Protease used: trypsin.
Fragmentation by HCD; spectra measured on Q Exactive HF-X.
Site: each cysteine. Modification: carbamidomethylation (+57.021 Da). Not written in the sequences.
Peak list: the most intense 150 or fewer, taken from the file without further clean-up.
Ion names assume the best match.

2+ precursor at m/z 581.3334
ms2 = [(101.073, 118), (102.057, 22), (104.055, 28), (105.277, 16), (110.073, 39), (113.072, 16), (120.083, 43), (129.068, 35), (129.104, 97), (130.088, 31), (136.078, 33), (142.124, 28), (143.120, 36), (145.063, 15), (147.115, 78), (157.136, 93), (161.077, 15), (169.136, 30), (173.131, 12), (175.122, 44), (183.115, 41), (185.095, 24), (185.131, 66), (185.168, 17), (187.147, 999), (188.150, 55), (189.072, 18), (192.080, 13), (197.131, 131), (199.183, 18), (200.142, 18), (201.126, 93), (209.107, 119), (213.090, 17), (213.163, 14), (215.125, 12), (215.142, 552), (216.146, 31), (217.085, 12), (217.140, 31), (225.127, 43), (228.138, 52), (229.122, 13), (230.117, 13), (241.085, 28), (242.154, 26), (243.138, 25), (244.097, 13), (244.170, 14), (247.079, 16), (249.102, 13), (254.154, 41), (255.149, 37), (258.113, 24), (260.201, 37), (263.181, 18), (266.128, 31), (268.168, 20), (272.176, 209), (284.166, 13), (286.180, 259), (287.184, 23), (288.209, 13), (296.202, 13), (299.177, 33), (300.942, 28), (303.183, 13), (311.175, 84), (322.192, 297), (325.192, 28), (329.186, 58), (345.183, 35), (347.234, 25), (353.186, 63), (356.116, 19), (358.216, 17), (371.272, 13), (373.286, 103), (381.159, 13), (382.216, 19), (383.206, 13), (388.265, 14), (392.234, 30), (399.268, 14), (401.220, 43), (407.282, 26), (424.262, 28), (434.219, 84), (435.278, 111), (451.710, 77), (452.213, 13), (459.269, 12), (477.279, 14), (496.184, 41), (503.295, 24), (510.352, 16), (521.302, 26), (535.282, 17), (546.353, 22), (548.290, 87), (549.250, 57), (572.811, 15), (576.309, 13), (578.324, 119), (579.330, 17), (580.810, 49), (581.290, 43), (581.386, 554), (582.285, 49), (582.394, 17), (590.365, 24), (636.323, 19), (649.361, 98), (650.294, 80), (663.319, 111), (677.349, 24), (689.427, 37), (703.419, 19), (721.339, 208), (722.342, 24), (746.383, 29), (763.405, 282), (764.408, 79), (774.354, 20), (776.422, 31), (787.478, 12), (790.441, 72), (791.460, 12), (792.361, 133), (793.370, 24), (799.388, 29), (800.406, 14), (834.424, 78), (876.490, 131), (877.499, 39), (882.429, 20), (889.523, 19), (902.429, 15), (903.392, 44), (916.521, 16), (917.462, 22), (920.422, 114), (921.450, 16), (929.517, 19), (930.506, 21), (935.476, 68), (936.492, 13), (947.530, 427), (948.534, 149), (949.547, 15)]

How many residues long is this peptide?
The peptide has 12 residues.

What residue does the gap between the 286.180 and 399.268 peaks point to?
Here the gap is 113.088, a match for leucine or isoleucine (L/I) with its residue mass of 113.084.

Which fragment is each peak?
101.07 is int AG-CO, 129.07 is int AG, 129.10 is y1-H2O, 130.09 is y1-NH3, 145.06 is int GS, 147.12 is y1, 157.14 is int IA-CO, 173.13 is int SL-CO, 183.12 is int SL-H2O, 185.13 is int IA, 187.15 is a2, 188.15 is a2 isotope, 197.13 is b2-H2O, 200.14 is int IN-CO, 201.13 is int SL, 215.14 is b2, 216.15 is b2 isotope, 228.14 is int IN, 260.20 is y2, 268.17 is b3-H2O, 286.18 is b3, 287.18 is b3 isotope, 299.18 is int AIN, 347.23 is y3, 371.27 is a4, 399.27 is b4, 503.30 is y5-H2O, 521.30 is y5, 578.32 is y6, 579.33 is y6 isotope, 649.36 is y7, 746.38 is y8-NH3, 763.41 is y8, 764.41 is y8 isotope, 876.49 is y9, 877.50 is y9 isotope, 929.52 is y10-H2O, 930.51 is y10-NH3, 947.53 is y10, 948.53 is y10 isotope

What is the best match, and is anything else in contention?
TIAINAGSSSLK
Match probability: 99%

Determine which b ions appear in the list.
b2, b3 and b4.

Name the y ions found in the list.
y1, y2, y3, y5, y6, y7, y8, y9 and y10.

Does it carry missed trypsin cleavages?
The peptide contains none.

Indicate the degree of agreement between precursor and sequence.
The calculated m/z comes out at 581.3273, for an error of +10.4 ppm.